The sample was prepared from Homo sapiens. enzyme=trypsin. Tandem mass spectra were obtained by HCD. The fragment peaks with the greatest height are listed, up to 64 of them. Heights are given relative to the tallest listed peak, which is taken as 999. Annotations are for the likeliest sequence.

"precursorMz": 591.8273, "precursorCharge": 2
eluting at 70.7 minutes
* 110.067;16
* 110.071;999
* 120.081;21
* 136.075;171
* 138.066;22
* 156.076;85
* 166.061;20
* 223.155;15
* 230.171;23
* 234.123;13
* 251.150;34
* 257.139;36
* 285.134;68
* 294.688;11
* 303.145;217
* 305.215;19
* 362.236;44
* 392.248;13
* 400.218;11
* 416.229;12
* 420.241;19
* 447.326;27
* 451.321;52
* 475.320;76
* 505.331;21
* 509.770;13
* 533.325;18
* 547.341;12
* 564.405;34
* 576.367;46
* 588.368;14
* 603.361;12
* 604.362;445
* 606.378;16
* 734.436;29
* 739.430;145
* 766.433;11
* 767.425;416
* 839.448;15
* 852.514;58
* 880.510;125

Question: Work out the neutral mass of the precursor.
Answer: The value is 1181.640 Da, the product of (m/z − 1.00728) and 2.

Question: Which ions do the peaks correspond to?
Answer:
y2 +HF 303.145
y3 +L 416.229
b1 +[TMTpro]-G 362.236
b2 +L 475.320
b3 +E 604.362
b4 +Y 767.425
b5 +L 880.510
y2-H2O 285.134
a2 447.326
a3 576.367
a4 739.430
a5 852.514
internal LH-CO 223.155
internal LH 251.150
imm. H 110.071
imm. F 120.081
imm. Y 136.075
intact tag 305.215

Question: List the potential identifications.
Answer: [TMTpro]-GLEYLHF
Match confidence: 90%

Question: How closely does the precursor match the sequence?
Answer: The theoretical m/z is 591.8276, which gives an error of -0.4 ppm.